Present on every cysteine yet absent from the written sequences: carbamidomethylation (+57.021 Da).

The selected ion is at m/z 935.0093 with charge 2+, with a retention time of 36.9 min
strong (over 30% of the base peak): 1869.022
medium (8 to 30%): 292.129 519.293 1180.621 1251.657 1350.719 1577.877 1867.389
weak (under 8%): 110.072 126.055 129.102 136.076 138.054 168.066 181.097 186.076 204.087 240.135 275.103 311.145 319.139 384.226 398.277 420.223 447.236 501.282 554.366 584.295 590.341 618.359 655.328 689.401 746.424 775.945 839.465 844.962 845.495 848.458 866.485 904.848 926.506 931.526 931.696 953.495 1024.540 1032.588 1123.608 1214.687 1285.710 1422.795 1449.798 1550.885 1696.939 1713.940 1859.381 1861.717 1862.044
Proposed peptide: YQKVVAGVANALAHKYH
How sure: 99%
Modifications: none
Chemical formula: C86H133N25O22
Monoisotopic mass: 1868.0057 Da
Precursor mass error: -0.9 ppm
Matched intensity: 74%
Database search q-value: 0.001
Neutral mass: 1868.004 Da
Assigned peaks:
1869.02 p
1251.66 y(12)
1350.72 y(13)
1577.88 y(15)
519.29 b(4)
1180.62 y(11)
292.13 b(2)
1713.94 b(16)
1024.54 y(9)
136.08 imm(Y)
618.36 b(5)
1449.80 y(14)
584.30 y(4)
1550.89 b(15)
319.14 y(2)
689.40 b(6)
420.22 b(3)
110.07 imm(H)
447.24 y(3)
501.28 b(4)-H2O
926.51 p-NH3²⁺
655.33 y(5)
1422.80 b(14)
275.10 b(2)-NH3
953.50 y(8)
398.28 internal-KVVA
839.47 y(7)
845.50 b(8)
1214.69 b(12)
848.46 b(16)-H2O²⁺
1696.94 b(16)-NH3
844.96 y(16)-NH3²⁺
1123.61 y(10)
1285.71 b(13)
775.95 b(15)²⁺
746.42 b(7)

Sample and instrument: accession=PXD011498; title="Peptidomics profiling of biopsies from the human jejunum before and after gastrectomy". Taxon: Homo sapiens. The study asks whether the peptide hormone content of the human jejunum changes after total gastrectomy, which could explain the raised plasma GLP-1 and PYY seen after surgery. Jejunal biopsies taken at surgery were compared with endoscopic biopsies from the same site after surgery, using intact-peptide LC-MS/MS. The sample: material: jejunum biopsy tissue; extract: peptides, guanidine HCl homogenate, acetonitrile precipitation, HLB solid phase extraction, reduced and alkylated. The samples were not digested with a protease. Run on Q Exactive.